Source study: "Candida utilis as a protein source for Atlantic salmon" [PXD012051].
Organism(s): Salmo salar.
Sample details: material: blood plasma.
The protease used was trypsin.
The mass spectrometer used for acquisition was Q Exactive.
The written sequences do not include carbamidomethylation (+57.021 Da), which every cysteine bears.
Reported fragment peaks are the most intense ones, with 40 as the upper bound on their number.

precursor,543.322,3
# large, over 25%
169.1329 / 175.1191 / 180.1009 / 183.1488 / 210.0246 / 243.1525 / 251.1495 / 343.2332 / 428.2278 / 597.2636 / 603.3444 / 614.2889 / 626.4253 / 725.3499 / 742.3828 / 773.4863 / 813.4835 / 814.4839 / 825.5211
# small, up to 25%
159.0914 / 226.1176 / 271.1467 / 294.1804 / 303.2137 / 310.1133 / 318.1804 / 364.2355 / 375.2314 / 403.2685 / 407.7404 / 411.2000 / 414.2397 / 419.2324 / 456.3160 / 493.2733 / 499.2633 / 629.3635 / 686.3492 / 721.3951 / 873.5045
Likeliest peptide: [Carbamyl]-RLDADKIFGLLPVK
Probability correct: 75%
Measured neutral mass: 1626.944 Da
Ion assignments: 343.2332 y3+ | 456.3160 y4+ | 626.4253 y6+ | 773.4863 y7+ | 428.2278 b3+ | 499.2633 b4+ | 614.2889 b5+ | 742.3828 b6+ | 411.2000 b3-NH3+ | 597.2636 b5-NH3+ | 725.3499 b6-NH3+ | 419.2324 b7-H2O++ | 814.4839 precursor++ | 318.1804 internal-IFG